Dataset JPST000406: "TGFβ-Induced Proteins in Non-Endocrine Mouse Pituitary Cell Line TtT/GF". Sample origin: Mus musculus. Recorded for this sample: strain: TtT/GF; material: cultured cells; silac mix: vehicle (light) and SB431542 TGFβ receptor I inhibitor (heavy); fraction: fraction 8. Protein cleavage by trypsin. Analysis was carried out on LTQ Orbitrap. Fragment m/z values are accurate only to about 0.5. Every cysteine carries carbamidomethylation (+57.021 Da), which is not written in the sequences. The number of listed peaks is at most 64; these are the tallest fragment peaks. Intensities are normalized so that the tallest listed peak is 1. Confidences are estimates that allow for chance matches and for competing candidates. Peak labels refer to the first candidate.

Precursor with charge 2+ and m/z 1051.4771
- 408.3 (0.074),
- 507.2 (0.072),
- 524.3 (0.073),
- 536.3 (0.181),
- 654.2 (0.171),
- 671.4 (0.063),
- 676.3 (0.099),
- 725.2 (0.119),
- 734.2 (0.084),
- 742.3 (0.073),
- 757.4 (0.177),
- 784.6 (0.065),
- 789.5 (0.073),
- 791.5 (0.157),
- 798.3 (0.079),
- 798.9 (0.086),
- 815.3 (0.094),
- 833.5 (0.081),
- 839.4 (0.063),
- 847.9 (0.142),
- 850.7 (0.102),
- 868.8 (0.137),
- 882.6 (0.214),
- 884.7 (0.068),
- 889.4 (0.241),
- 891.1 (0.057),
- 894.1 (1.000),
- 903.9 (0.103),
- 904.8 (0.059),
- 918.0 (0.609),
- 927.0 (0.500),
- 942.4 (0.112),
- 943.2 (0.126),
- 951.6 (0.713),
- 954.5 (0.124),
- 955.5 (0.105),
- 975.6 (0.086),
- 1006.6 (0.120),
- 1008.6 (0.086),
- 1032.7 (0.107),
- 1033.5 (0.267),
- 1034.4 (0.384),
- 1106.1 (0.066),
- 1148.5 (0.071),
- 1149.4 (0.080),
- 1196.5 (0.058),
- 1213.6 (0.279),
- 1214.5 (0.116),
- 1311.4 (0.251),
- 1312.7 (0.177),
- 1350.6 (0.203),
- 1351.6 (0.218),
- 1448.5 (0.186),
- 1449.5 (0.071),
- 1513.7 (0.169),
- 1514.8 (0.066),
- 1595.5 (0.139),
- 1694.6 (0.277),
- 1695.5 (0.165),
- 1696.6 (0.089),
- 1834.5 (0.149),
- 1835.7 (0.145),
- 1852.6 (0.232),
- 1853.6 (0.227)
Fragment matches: y4 408.3; y5 507.2; y6 654.2; y11++ 676.3; b7-H2O 734.2; y12++ 757.4; y7 791.5; b13++ 798.3; b14++ 847.9; y14++ 850.7; b8 889.4; y15++ 894.1; b16-H2O++ 918.0; b16++ 927.0; y16-H2O++ 942.4; y16++ 951.6; y8 954.5; b10 1148.5; y10-NH3 1196.5; y10 1213.6; y10 isotope 1214.5; b11 1311.4; y11 1350.6; b12 1448.5; b12 isotope 1449.5; y12 1513.7; y12 isotope 1514.8; b13 1595.5; b14 1694.6; b14 isotope 1695.5; b16 1852.6; b16 isotope 1853.6
Best candidate: AEDSGEYHCVYHFVSAPK[Label:13C(6)] [confident]
Elemental formula: C87[13C]6H130N24O30S; Error: +4.3 ppm; Bonds covered: 12 of 17; Species: Mus musculus; Observed mass: 2100.940 Da; Order not fixed by the main ion series: A1-E2, G5-E6, C9-V10, S15-A16, P17-K18